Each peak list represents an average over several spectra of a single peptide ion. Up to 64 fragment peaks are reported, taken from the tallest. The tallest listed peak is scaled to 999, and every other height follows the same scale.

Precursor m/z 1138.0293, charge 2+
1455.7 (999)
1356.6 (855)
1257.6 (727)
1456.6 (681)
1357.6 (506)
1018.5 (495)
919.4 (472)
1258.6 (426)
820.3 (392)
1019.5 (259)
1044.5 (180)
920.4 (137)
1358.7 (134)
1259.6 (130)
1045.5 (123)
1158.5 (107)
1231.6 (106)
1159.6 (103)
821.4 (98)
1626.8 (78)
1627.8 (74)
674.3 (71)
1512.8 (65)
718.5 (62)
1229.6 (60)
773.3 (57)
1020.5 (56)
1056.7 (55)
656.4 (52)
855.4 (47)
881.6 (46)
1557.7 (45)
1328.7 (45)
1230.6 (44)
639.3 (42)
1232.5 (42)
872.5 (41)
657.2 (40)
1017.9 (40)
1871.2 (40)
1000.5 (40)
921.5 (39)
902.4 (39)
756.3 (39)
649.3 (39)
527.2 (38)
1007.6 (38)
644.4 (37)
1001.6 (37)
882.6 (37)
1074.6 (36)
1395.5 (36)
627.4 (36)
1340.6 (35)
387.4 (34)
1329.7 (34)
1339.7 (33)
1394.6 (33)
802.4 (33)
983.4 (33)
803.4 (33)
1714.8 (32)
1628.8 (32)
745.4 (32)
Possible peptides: {"GVYELRYYNVVVGNDEEEQ": "99%"}
Backbone bonds with an ion: 9 of 18 | Protein: Large ribosomal subunit protein eL22 (rpl22, Q09668) | Residues: 99-117
Annotated peaks: 649.3 -> y(5) | 820.3 -> y(7) +GN | 919.4 -> y(8) +V | 1018.5 -> y(9) +V | 1231.6 -> y(11) +NV | 1394.6 -> y(12) +Y | 1557.7 -> y(13) +Y | 718.5 -> b(6) | 1044.5 -> b(8) +YY | 1158.5 -> b(9) +N | 1257.6 -> b(10) +V | 1356.6 -> b(11) +V | 1455.7 -> b(12) +V | 1512.8 -> b(13) +G | 1626.8 -> b(14) +N | 745.4 -> y(6)-H2O | 802.4 -> y(7)-H2O | 902.4 -> y(8)-NH3 | 1339.7 -> b(11)-NH3 | 1229.6 -> a(10) | 1328.7 -> a(11) | 821.4 -> y(7) 13C | 920.4 -> y(8) 13C | 1019.5 -> y(9) 13C | 1045.5 -> b(8) 13C | 1232.5 -> y(11) 13C | 1258.6 -> b(10) 13C | 1340.6 -> b(11)-NH3 13C | 1357.6 -> b(11) 13C | 1395.5 -> y(12) 13C | 1456.6 -> b(12) 13C | 1627.8 -> b(14) 13C

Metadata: The sample originates from Schizosaccharomyces pombe. Fragmentation method: CID. Fragments were measured at unit resolution, so match them within 0.5 m/z.